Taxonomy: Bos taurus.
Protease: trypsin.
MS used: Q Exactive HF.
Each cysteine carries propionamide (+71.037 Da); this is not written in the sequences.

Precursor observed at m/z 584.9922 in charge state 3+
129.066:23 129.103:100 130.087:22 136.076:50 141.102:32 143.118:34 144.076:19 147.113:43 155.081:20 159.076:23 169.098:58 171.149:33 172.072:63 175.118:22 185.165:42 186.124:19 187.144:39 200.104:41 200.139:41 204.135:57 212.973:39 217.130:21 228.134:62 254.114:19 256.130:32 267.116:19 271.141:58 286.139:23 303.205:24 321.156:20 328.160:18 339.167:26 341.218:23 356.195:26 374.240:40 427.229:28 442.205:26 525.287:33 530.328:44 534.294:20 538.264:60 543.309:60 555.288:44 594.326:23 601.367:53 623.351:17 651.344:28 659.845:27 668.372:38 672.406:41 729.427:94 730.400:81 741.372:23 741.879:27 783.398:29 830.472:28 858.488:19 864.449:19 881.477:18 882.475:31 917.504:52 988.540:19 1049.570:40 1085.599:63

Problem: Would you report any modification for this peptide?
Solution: Yes, the peptide carries formylation on K15.

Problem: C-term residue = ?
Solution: Lysine [K].

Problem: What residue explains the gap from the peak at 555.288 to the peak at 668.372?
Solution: For a gap of 113.084, the match is leucine or isoleucine (L/I), with residue mass 113.084.

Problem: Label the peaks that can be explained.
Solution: 129.066 b2; 129.103 y1-H2O; 130.087 y1-NH3; 141.102 PA-CO internal; 147.113 y1; 159.076 AS internal; 169.098 PA internal; 186.124 y2-H2O; 200.104 b3; 200.139 NI-CO internal; 204.135 y2; 228.134 NI internal; 256.130 PAS internal; 271.141 AAQ internal; 303.205 y3; 328.160 b4; 341.218 NII internal; 356.195 QNI internal; 374.240 y4; 427.229 AQNI internal; 442.205 b5; 530.328 y5; 534.294 y12-H2O++; 538.264 b6-NH3; 543.309 y12++; 555.288 b6; 601.367 y6; 651.344 b7-NH3; 668.372 b7; 672.406 y7; 729.427 y8; 830.472 y9; 917.504 y10; 988.540 y11; 1085.599 y12

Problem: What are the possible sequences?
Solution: GAAQNIIPASTGAAK(fo)AVGK [90%]

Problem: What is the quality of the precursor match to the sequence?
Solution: Calc. m/z 584.9916, error +1.0 ppm.